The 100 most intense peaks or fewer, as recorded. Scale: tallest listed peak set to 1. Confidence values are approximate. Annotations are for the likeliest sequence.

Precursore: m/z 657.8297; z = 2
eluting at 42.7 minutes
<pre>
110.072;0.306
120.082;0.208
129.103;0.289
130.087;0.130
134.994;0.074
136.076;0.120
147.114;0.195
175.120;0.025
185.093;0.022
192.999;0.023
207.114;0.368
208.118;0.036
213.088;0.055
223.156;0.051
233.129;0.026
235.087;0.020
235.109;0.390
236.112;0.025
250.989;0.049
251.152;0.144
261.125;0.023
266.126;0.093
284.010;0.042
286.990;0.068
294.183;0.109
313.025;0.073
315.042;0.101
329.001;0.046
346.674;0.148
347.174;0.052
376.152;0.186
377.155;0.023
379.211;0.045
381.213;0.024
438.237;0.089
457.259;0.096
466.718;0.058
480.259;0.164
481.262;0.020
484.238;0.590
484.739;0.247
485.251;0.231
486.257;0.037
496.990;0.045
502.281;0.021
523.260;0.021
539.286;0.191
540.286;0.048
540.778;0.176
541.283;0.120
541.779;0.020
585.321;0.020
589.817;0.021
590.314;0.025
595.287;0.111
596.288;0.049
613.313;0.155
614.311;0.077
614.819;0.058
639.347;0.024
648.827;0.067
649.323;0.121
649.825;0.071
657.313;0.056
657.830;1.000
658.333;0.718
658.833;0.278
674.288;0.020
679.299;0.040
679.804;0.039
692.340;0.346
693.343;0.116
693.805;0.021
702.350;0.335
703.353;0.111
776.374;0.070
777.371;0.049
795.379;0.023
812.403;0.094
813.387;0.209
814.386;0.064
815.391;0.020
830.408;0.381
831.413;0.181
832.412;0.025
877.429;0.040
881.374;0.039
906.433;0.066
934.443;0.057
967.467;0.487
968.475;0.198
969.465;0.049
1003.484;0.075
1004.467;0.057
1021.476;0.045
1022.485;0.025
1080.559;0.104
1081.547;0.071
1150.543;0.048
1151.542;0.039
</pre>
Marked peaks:
- 110.072: imm H
- 120.082: imm F
- 129.103: y1-18
- 130.087: y1-17
- 136.076: imm Y
- 147.114: y1
- 207.114: a2
- 208.118: a2+i
- 223.156: internal LH-28
- 235.109: b2
- 236.112: b2+i
- 251.152: internal LH
- 266.126: internal HQ
- 294.183: y2
- 379.211: internal LHQ
- 381.213: y3
- 438.237: y4
- 457.259: a4
- 484.238: y8(2+)
- 484.739: y8(2+)+i
- 485.251: b4
- 486.257: b4+i
- 539.286: y5
- 540.286: y5+i
- 540.778: y9(2+)
- 541.283: y9(2+)+i
- 541.779: y9(2+)+2i
- 585.321: a5
- 613.313: b5
- 614.311: b5+i
- 648.827: precursor-18(2+)
- 649.323: precursor-17(2+)
- 649.825: precursor-17(2+)+i
- 657.830: precursor(2+)
- 658.333: precursor(2+)+i
- 658.833: precursor(2+)+2i
- 702.350: y6
- 703.353: y6+i
- 776.374: b6
- 777.371: b6+i
- 812.403: y7-18
- 813.387: y7-17
- 814.386: y7-17+i
- 815.391: y7-17+2i
- 830.408: y7
- 831.413: y7+i
- 832.412: y7+2i
- 877.429: b7
- 934.443: b8
- 967.467: y8
- 968.475: y8+i
- 1004.467: b9-17
- 1021.476: b9
- 1022.485: b9+i
- 1080.559: y9
- 1150.543: b10-18
- 1151.542: b10-18+i
Ranked matches:
1. SFLHQYTGSFK | 0.99
Modifications: none | Molecular formula: C62H87N15O17 | Mass error: +3.4 ppm | Share of listed intensity explained: 78% | From protein: Cyclin-dependent kinase 17 (CDK17, Q00537) | Precursor neutral mass: 1313.645 Da | Order not shown by the fragments: S1-F2

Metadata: The sample was sourced from Homo sapiens. Fragmentation technique: HCD.